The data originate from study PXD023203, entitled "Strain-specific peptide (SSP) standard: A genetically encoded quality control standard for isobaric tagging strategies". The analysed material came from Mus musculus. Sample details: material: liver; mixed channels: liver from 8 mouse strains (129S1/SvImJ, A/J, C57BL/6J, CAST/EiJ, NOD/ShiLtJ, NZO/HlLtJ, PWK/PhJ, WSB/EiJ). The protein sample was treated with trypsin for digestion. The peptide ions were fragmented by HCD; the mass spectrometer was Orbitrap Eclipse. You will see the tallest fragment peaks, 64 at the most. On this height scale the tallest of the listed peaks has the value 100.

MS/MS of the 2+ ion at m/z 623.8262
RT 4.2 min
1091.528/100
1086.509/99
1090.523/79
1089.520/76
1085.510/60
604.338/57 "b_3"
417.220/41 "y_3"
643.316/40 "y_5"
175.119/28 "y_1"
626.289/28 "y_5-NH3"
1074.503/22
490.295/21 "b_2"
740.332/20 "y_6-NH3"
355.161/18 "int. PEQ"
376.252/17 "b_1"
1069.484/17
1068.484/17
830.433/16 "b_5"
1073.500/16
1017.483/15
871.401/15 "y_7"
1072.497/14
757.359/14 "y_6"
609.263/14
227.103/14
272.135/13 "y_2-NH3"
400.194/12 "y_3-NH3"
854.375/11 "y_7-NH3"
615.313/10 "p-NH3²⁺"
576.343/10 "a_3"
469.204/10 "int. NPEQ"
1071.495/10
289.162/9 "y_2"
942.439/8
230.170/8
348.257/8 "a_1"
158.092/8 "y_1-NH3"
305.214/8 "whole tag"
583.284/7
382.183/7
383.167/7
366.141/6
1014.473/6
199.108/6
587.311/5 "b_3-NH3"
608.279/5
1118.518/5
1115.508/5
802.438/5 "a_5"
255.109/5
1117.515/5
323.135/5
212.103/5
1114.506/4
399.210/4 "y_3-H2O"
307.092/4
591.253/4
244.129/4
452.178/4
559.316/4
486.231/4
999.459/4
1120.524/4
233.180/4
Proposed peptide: (tmtpro)-ANNPEQNR
Certainty: confident, 99%
Mods: a TMTpro tag on the N-terminus
Calculated monoisotopic mass: 1245.6387 Da
Mass error: -0.6 ppm
Matched intensity: 39%
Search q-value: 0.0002
Residues whose order the peaks leave open: P4-E5